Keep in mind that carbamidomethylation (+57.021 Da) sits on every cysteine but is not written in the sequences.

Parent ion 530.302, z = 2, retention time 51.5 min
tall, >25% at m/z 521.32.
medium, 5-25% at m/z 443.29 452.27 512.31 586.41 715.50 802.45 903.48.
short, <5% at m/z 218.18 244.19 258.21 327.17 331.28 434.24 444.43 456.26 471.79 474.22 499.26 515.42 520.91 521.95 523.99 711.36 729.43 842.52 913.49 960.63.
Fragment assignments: y2+ +AK = 218.18, y3+ +L = 331.28, y5+ +AL = 515.42, y6+ +A = 586.41, y7+ +E = 715.50, y8+ +S = 802.45, y9+ +T = 903.48, y9++ = 452.27, y10+ +G = 960.63, b3+ +VGT = 258.21, b5+ +SE = 474.22, b8+ +AAL = 729.43, b9+ +L = 842.52, b10+ +A = 913.49, y9-H2O++ = 443.29, b4-H2O+ = 327.17, b5-H2O+ = 456.26, parent-H2O++ = 521.32
Likeliest peptide: VGTSEAALLAK
Estimated confidence: confident
Modified residues: none
Molecular formula: C46H82N12O16
Cleavages seen: 9 of 10
Protein match: 60S acidic ribosomal protein P0 (AB1Y20_015062, A0AB34JZA0)
Neutral mass: 1058.589 Da
Order not shown by the fragments: A7-L8

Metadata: The analysed material came from Prymnesium parvum. Recorded for this sample: strain: 12B1; material: lyophilized cell pellet; extract: tryptic peptides (urea/SDS lysate). Proteins were cut into peptides with trypsin. MS/MS on Orbitrap Fusion, fragmentation by CID. MS2 resolution: low (0.5 m/z tolerance).